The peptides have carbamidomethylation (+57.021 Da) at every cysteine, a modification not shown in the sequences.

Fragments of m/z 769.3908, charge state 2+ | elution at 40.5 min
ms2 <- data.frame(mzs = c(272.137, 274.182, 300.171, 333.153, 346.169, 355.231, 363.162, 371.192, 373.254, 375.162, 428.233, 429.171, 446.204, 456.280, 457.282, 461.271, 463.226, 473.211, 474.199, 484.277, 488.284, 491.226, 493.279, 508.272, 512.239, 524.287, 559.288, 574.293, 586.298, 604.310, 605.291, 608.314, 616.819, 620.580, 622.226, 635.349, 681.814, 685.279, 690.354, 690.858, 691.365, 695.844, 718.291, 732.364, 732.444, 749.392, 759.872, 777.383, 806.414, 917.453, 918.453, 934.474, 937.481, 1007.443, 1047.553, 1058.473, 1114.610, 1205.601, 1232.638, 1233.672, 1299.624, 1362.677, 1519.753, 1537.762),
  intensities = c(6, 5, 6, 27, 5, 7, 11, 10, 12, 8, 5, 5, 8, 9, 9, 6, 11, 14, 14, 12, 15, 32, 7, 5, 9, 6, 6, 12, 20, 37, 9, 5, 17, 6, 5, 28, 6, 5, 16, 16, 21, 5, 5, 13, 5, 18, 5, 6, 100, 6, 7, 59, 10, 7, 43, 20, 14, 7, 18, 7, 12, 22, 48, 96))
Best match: SAFGQLQGNFDVVR - 0.99
PTMs: none | Elemental formula: C68H104N20O21 | Mass error: -0.9 ppm | Intensity explained: 68% | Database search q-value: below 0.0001 | Protein: Membrane-bound lytic murein transglycosylase B (CCNA_03431, A0A0H3CBK3) | Residues: 155-168 | Neutral mass: 1536.767 Da | Cleavage: one end was not made by the enzyme
Peaks accounted for: 274.182 y(2), 333.153 int(FGQ), 363.162 b(4), 373.254 y(3), 463.226 a(5), 473.211 b(5)-H2O, 474.199 b(5)-NH3, 488.284 y(4), 491.226 b(5), 524.287 y(9)²⁺, 586.298 b(6)-H2O, 604.310 b(6), 608.314 y(11)-NH3²⁺, 616.819 y(11)²⁺, 635.349 y(5), 690.354 y(12)²⁺, 690.858 y(12)²⁺ M+1, 691.365 y(12)²⁺ M+2, 732.364 b(7), 749.392 y(6), 806.414 y(7), 917.453 y(8)-NH3, 934.474 y(8), 1047.553 y(9), 1232.638 y(11), 1362.677 y(12)-NH3, 1537.762 precursor

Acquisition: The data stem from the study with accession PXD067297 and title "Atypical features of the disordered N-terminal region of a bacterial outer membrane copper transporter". Organism: Caulobacter vibrioides NA1000. Periplasmic/OM extraction with Zwittergent, FASP digestion with trypsin or trypsin/Glu-C, nanoElute C18 column, timsTOF Pro PASEF, Mascot search. Conditions of this sample: strain: NA1000; medium: PYE. Proteolysis was carried out with trypsin. Spectra from timsTOF Pro.